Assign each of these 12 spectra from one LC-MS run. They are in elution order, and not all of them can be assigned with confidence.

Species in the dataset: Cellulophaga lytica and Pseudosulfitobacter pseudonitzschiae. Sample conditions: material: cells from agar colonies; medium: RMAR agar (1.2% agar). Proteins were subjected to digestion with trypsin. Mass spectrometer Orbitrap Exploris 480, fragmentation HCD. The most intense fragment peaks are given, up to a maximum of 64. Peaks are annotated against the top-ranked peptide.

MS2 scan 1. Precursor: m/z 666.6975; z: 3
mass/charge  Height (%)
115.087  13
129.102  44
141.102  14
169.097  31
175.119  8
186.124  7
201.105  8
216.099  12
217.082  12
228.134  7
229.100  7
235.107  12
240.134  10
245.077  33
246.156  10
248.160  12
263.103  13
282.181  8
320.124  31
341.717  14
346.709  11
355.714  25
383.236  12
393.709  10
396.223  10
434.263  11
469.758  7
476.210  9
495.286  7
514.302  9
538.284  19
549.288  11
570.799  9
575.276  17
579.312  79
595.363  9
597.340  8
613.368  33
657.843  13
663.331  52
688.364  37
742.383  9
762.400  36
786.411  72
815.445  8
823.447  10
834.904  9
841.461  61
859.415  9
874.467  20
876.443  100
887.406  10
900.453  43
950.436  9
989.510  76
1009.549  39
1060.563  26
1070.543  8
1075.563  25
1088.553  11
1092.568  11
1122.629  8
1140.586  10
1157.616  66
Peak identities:
m/z 129.102: y1-H2O
m/z 141.102: int(PA-CO)
m/z 169.097: int(PA)
m/z 201.105: int(PM-CO)
m/z 228.134: int(IN)
m/z 229.100: int(PM)
m/z 248.160: y2
m/z 282.181: int(PAI)
m/z 346.709: b7-H2O++
m/z 355.714: b7++
m/z 396.223: int(PAIN)
m/z 434.263: y4
m/z 469.758: b9++
m/z 549.288: y5
m/z 570.799: y11-NH3++
m/z 579.312: y11++
m/z 613.368: b6
m/z 663.331: y6
m/z 762.400: y7
m/z 823.447: b8-H2O
m/z 841.461: b8
m/z 859.415: y8-NH3
m/z 876.443: y8
m/z 1009.549: b10
m/z 1060.563: y10
m/z 1122.629: b11
m/z 1140.586: y11-NH3
m/z 1157.616: y11
Best hit: VKNGTLPMPAINVNDSVTK - very strong

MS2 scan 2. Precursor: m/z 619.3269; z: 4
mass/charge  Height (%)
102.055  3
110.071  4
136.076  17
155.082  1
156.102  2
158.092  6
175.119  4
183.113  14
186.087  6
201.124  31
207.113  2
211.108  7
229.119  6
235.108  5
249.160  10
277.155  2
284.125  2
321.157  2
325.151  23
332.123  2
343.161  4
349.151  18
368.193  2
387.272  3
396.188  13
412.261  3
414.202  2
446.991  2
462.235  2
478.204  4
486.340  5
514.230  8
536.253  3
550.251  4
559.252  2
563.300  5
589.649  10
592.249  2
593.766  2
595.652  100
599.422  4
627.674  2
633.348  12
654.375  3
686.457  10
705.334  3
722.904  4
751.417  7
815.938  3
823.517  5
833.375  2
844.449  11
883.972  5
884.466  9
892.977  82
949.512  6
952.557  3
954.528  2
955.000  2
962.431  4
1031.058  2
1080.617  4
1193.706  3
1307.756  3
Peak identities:
m/z 102.055: a1
m/z 110.071: Imm-H
m/z 136.076: Imm-Y
m/z 155.082: int(PG)
m/z 158.092: y1-NH3
m/z 175.119: y1
m/z 186.087: int(NA)
m/z 201.124: a2
m/z 207.113: int(AY-CO)
m/z 211.108: b2-H2O
m/z 229.119: b2
m/z 235.108: int(AY)
m/z 249.160: int(YI-CO)
m/z 277.155: int(YI)
m/z 284.125: int(PGE)
m/z 325.151: b3-H2O
m/z 343.161: b3
m/z 349.151: int(NAY)
m/z 387.272: y3
m/z 396.188: b4-H2O
m/z 412.261: y7++
m/z 414.202: b4
m/z 462.235: int(NAYI)
m/z 478.204: int(PGEGH)
m/z 486.340: y4
m/z 559.252: b5-H2O
m/z 563.300: y15+++
m/z 592.249: int(PGEGHN)
m/z 595.652: y16+++
m/z 599.422: y5
m/z 633.348: y17+++
m/z 654.375: y11++
m/z 686.457: y6
m/z 722.904: y12++
m/z 751.417: y13++
m/z 815.938: y14++
m/z 823.517: y7
m/z 844.449: y15++
m/z 883.972: y16-H2O++
m/z 884.466: y16-NH3++
m/z 892.977: y16++
m/z 949.512: y17++
m/z 952.557: y8
m/z 1031.058: y18++
m/z 1080.617: y9
m/z 1193.706: y10
m/z 1307.756: y11
Best hit: EVNAYIPGEGHNLQEHSIVLVR - very strong

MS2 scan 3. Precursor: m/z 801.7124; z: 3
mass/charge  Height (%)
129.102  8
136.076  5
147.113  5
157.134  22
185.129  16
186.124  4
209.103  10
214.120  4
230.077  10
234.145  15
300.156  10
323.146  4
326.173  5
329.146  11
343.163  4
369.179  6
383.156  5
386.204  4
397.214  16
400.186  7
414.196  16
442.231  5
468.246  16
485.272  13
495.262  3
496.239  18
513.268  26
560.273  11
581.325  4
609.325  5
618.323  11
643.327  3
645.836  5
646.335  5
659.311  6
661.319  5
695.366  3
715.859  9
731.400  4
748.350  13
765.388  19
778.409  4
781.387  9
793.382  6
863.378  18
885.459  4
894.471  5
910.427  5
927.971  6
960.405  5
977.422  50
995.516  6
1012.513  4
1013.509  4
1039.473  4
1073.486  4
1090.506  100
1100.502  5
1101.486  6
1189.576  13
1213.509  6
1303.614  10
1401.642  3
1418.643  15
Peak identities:
m/z 136.076: Imm-Y
m/z 618.323: y6
m/z 778.409: b7
m/z 781.387: y7
m/z 910.427: y8
m/z 1039.473: y9
m/z 1213.509: y10
Best hit: SKYNVVSPDSIC[+71.0371]EEYGADSLR - strong
Probable second peptide in the scan: ALDNVLNDSTYYSK [z=2] - y1 147.113, b2 185.129, y2 234.145, b3 300.156, b4 414.196, b5 513.268, y4 560.273, y5 661.319, y6 748.350, y7 863.378, y8 977.422, y9 1090.506, y10 1189.576, y11 1303.614, y12 1418.643

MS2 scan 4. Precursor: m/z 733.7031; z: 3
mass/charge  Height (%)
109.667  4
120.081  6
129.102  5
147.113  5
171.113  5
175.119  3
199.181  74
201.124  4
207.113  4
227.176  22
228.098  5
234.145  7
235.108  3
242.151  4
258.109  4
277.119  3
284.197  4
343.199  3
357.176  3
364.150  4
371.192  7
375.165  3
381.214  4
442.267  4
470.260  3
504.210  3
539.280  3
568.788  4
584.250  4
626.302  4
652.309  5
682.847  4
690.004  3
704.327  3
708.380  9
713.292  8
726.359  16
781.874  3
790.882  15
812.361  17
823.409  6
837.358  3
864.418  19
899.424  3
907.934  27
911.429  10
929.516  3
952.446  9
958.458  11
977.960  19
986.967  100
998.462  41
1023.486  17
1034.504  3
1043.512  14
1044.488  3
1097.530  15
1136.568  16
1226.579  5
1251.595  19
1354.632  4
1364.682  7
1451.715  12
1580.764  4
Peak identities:
m/z 120.081: Imm-F
m/z 129.102: y1-H2O
m/z 147.113: y1
m/z 199.181: a2
m/z 201.124: int(SL)
m/z 207.113: int(SF-CO)
m/z 227.176: b2
m/z 234.145: y2
m/z 235.108: int(SF)
m/z 277.119: int(FE)
m/z 284.197: b3
m/z 364.150: int(SFE)
m/z 381.214: y3
m/z 568.788: y10++
m/z 626.302: y11++
m/z 682.847: y12++
m/z 708.380: y6
m/z 726.359: y13++
m/z 781.874: y14-H2O++
m/z 790.882: y14++
m/z 823.409: y7
m/z 864.418: y15++
m/z 899.424: y16-NH3++
m/z 907.934: y16++
m/z 952.446: y8
m/z 958.458: y17++
m/z 977.960: y18-H2O++
m/z 986.967: y18++
m/z 1023.486: y9
m/z 1034.504: y19-H2O++
m/z 1043.512: y19++
m/z 1136.568: y10
m/z 1251.595: y11
m/z 1364.682: y12
m/z 1451.715: y13
m/z 1580.764: y14
Best hit: IIGTSFESLDLAEDRGNFSK - very strong
Probable second peptide in the scan: LGAEVSVVEYMDR [z=2] - b2 171.113, y1 175.119, b3 242.151, b4 371.192, b5 470.260, y4 584.250, y5 713.292, y6 812.361, y7 911.429, y8 998.462, y9 1097.530, y10 1226.579, y12 1354.632

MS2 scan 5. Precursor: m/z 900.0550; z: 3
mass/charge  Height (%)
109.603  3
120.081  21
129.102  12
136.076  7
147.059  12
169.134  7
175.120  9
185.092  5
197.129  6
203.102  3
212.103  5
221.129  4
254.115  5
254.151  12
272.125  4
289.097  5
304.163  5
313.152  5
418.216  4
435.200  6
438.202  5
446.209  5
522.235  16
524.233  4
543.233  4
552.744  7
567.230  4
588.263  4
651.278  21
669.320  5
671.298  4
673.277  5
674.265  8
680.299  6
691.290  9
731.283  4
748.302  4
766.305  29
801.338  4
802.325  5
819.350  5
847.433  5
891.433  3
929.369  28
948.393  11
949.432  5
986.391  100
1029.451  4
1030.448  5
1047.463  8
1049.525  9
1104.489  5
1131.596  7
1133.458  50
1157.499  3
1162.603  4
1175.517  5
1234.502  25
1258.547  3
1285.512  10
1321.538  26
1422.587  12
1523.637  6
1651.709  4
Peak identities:
m/z 120.081: Imm-F
m/z 136.076: Imm-Y
m/z 175.120: y1
m/z 185.092: int(TT-H2O)
m/z 203.102: int(TT)
m/z 254.151: b3-H2O
m/z 289.097: int(C[+71.0371]N)
m/z 304.163: y2
m/z 418.216: a4
m/z 435.200: y3
m/z 446.209: b4
m/z 522.235: y4
m/z 567.230: y9++
m/z 651.278: y5
m/z 673.277: b6-H2O
m/z 674.265: b6-NH3
m/z 691.290: b6
m/z 731.283: b7-NH3
m/z 766.305: y6
m/z 801.338: b8-H2O
m/z 802.325: b8-NH3
m/z 819.350: b8
m/z 929.369: y7
m/z 948.393: b9
m/z 986.391: y8
m/z 1029.451: b10-H2O
m/z 1030.448: b10-H2O isotope
m/z 1047.463: b10
m/z 1104.489: b11
m/z 1133.458: y9
m/z 1175.517: b12
m/z 1234.502: y10
m/z 1258.547: b13-H2O
m/z 1321.538: y11
m/z 1422.587: y12
m/z 1523.637: y13
Best hit: GTIC[+71.0371]NMGAEVGATTSTFGYDESMER - strong

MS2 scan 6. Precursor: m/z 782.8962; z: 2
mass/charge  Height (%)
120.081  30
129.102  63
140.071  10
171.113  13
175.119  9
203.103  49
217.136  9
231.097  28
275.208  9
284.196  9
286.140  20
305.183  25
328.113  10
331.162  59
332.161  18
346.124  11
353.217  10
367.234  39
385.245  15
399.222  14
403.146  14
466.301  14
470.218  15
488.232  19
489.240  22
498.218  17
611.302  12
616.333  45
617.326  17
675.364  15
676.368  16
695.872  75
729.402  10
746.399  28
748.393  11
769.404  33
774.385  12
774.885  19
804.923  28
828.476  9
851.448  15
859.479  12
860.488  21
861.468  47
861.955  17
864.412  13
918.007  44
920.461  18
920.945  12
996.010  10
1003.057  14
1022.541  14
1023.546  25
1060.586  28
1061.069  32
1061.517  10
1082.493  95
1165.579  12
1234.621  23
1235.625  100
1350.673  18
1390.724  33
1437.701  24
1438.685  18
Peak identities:
m/z 175.119: y1
m/z 331.162: b3
m/z 675.364: y6
m/z 746.399: y7
m/z 774.385: parent-NH3++
m/z 774.885: parent-NH3++ isotope
m/z 859.479: y8
m/z 1022.541: y9
m/z 1234.621: y11
Best hit: KSDPDYLAALMANR - strong

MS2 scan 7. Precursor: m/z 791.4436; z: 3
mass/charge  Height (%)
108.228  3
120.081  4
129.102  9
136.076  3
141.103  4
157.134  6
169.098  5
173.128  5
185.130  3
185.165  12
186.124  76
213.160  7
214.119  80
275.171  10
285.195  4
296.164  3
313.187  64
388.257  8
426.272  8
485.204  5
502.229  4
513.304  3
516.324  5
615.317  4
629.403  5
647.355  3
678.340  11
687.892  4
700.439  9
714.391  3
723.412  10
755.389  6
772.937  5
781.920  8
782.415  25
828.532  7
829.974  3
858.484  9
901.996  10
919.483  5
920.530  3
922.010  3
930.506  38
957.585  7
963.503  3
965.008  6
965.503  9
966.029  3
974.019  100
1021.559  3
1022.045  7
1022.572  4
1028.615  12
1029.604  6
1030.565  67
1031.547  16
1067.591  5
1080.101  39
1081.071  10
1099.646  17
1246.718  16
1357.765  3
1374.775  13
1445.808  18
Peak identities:
m/z 120.081: Imm-F
m/z 129.102: y1-H2O
m/z 157.134: int(AL-CO)
m/z 185.130: int(AL)
m/z 185.165: int(VI-CO)
m/z 186.124: a2
m/z 213.160: int(VI)
m/z 214.119: b2
m/z 275.171: y3
m/z 285.195: a3
m/z 296.164: b3-NH3
m/z 313.187: b3
m/z 388.257: y4
m/z 426.272: b4
m/z 513.304: b5
m/z 516.324: y5
m/z 629.403: y6
m/z 687.892: y13++
m/z 700.439: y7
m/z 714.391: b8
m/z 723.412: y14++
m/z 772.937: y15++
m/z 828.532: y8
m/z 829.974: y16++
m/z 858.484: y17++
m/z 901.996: y18++
m/z 930.506: y19++
m/z 957.585: y9
m/z 965.008: y20-H2O++
m/z 965.503: y20-NH3++
m/z 974.019: y20++
m/z 1021.559: y21-H2O++
m/z 1022.045: y21-NH3++
m/z 1028.615: y10
m/z 1030.565: y21++
m/z 1080.101: y22++
m/z 1099.646: y11
m/z 1246.718: y12
m/z 1357.765: y13-NH3
m/z 1374.775: y13
m/z 1445.808: y14
Best hit: NVVISGSGNVAQFAAEKALQLGAK - strong

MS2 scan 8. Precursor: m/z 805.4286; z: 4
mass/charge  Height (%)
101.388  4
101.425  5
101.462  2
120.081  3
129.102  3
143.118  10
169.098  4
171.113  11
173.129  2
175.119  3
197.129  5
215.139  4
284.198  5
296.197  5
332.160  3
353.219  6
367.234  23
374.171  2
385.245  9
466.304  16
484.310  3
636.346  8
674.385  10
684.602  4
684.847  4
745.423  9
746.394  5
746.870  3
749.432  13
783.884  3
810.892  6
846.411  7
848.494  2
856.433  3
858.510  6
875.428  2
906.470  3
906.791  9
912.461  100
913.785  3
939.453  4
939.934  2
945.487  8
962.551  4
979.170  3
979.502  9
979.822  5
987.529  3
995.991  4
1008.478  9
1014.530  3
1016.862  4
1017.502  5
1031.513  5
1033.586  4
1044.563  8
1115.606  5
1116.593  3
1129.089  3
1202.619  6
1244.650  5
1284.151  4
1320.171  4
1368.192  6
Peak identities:
m/z 120.081: Imm-F
m/z 143.118: a2
m/z 169.098: int(PA)
m/z 171.113: b2
m/z 175.119: y1
m/z 197.129: int(VP)
m/z 215.139: int(IT)
m/z 284.198: b3
m/z 332.160: int(PAY)
m/z 367.234: b4-H2O
m/z 385.245: b4
m/z 466.304: b5-H2O
m/z 484.310: b5
m/z 674.385: y6
m/z 745.423: y7
m/z 856.433: y23+++
m/z 858.510: y8
m/z 912.461: y25+++
m/z 945.487: y26+++
m/z 979.170: y27+++
m/z 979.502: b18-NH3++
m/z 1016.862: y28+++
m/z 1044.563: y10
m/z 1115.606: y11
m/z 1129.089: y21++
m/z 1202.619: y22++
m/z 1244.650: y12
m/z 1284.151: y23++
m/z 1368.192: y25++
Best hit: AVITVPAYFNDAQRQATKEAGEIAGLTVER - very strong

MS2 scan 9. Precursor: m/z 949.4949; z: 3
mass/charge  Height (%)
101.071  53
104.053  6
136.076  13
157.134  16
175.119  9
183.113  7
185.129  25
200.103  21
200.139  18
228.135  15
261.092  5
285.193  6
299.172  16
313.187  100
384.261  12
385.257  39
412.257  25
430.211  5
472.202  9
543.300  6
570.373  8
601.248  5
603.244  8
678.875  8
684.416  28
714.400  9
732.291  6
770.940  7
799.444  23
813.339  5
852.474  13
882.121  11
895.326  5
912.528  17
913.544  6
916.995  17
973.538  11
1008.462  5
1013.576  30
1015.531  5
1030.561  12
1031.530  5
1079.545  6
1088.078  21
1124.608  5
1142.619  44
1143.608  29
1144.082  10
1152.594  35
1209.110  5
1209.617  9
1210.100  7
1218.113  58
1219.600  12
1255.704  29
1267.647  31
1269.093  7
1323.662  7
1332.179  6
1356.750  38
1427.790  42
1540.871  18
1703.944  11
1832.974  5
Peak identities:
m/z 101.071: Imm-Q
m/z 104.053: Imm-M
m/z 136.076: Imm-Y
m/z 157.134: a2
m/z 175.119: y1
m/z 185.129: b2
m/z 200.103: int(AQ)
m/z 200.139: int(QV-CO)
m/z 228.135: int(QV)
m/z 261.092: int(ME)
m/z 285.193: a3
m/z 299.172: int(AQV)
m/z 313.187: b3
m/z 384.261: a4
m/z 385.257: y3
m/z 412.257: b4
m/z 430.211: int(AQVM)
m/z 472.202: int(EDNL)
m/z 543.300: b5
m/z 570.373: y5
m/z 678.875: y12++
m/z 684.416: y6
m/z 714.400: y13++
m/z 770.940: y14++
m/z 799.444: y7
m/z 852.474: y15++
m/z 912.528: y8
m/z 916.995: y16++
m/z 973.538: y17++
m/z 1013.576: y9
m/z 1030.561: y18++
m/z 1088.078: y19++
m/z 1124.608: y10-H2O
m/z 1142.619: y10
m/z 1144.082: y20-NH3++
m/z 1152.594: y20++
m/z 1209.110: y21-H2O++
m/z 1209.617: y21-H2O++ isotope
m/z 1218.113: y21++
m/z 1255.704: y11
m/z 1267.647: y22++
m/z 1356.750: y12
m/z 1427.790: y13
m/z 1540.871: y14
m/z 1703.944: y15
m/z 1832.974: y16
Best hit: IAQVMEDNLEYLATLETIDNGKPIR - very strong

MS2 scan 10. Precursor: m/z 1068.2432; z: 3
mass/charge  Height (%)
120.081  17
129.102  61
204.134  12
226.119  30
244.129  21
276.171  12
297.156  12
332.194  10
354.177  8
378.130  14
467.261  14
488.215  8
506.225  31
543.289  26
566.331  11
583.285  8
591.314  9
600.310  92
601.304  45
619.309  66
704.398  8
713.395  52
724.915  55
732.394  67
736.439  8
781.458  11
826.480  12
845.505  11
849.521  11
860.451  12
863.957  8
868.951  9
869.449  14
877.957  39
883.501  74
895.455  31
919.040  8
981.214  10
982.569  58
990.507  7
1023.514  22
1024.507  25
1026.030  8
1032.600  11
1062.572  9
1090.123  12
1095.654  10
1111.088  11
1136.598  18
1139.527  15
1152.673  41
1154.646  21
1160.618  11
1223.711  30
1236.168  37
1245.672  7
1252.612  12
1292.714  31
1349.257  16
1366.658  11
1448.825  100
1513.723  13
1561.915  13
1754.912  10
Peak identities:
m/z 120.081: Imm-F
m/z 129.102: y1-H2O
m/z 204.134: y2
m/z 332.194: y4
m/z 543.289: y6
m/z 583.285: y7-NH3
m/z 591.314: b10++
m/z 600.310: y7
m/z 713.395: y8
m/z 1062.572: parent-NH3+++
m/z 1245.672: b24++
Best hit: KHM[Oxidation]GNKQLIDGLDFSLPPGGIVGVIGPNGAGK - weak

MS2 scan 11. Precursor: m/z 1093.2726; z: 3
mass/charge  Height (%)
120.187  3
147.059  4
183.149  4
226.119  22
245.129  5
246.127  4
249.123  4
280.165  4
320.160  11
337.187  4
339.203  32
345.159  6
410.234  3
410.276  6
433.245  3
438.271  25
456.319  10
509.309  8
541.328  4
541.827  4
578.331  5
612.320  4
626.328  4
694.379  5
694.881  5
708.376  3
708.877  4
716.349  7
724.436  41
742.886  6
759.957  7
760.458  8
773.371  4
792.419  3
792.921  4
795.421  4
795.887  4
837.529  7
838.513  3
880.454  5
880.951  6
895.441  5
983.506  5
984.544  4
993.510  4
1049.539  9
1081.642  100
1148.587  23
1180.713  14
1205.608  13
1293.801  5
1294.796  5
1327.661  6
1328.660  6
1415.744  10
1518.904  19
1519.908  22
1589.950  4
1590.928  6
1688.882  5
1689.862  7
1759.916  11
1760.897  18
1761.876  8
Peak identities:
m/z 226.119: int(PQ)
m/z 245.129: int(PF)
m/z 249.123: b2
m/z 320.160: b3
m/z 339.203: int(PQL)
m/z 345.159: int(C[+71.0371]VA)
m/z 433.245: b4
m/z 438.271: int(PQLV)
m/z 456.319: y4
m/z 541.328: y10++
m/z 541.827: y10++ isotope
m/z 578.331: int(PGNPVI)
m/z 626.328: int(PFLPGN)
m/z 708.376: b16++
m/z 708.877: b16++ isotope
m/z 724.436: y7
m/z 759.957: y14++
m/z 760.458: y14++ isotope
m/z 837.529: y8
m/z 880.454: b19++
m/z 880.951: b19++ isotope
m/z 895.441: b10
m/z 1049.539: b22++
m/z 1081.642: y10
m/z 1148.587: b13
m/z 1180.713: y11
m/z 1205.608: b14
m/z 1293.801: y12
m/z 1294.796: y12 isotope
m/z 1415.744: b16
m/z 1518.904: y14
m/z 1519.908: y14 isotope
m/z 1589.950: y15
m/z 1759.916: b19
Best hit: TFAIPHGGGGPGVGPIC[+71.0371]VAPQLVPFLPGNPVIK - strong

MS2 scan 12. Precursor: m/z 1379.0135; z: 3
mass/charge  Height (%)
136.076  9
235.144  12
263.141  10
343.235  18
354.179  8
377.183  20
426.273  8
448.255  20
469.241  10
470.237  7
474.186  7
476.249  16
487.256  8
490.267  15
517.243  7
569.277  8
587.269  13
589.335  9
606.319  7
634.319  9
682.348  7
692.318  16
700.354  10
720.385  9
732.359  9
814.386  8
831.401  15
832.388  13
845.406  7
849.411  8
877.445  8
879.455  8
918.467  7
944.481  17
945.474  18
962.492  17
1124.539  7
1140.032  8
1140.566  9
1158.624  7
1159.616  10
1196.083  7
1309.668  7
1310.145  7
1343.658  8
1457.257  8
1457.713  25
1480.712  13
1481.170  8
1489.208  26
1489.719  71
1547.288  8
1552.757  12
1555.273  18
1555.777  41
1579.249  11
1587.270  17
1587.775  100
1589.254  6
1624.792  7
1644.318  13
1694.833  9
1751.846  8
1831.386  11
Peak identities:
m/z 136.076: Imm-Y
m/z 235.144: a2
m/z 263.141: b2
m/z 343.235: y3
m/z 377.183: b4
m/z 426.273: y4-CH4SO
m/z 448.255: a5
m/z 474.186: int(PMMN)
m/z 476.249: b5
m/z 490.267: y4
m/z 587.269: int(PMMNI)
m/z 589.335: y5
m/z 634.319: b7
m/z 700.354: int(PMMNII)
m/z 720.385: y6
m/z 831.401: b9-H2O
m/z 832.388: b9-NH3
m/z 849.411: b9
m/z 944.481: b10-H2O
m/z 945.474: b10-NH3
m/z 962.492: b10
m/z 1124.539: y9
m/z 1158.624: b12
m/z 1196.083: y22++
m/z 1480.712: y27-NH3++
m/z 1489.208: y27++
m/z 1489.719: y27++ isotope
m/z 1555.273: y29-CH4SO++
m/z 1555.777: y29-CH4SO++ isotope
m/z 1587.270: y29++
Best hit: YVGGVSANTLPVPMMNIINGGSHSDAPIAFQEFMVM[Oxidation]PVK - strong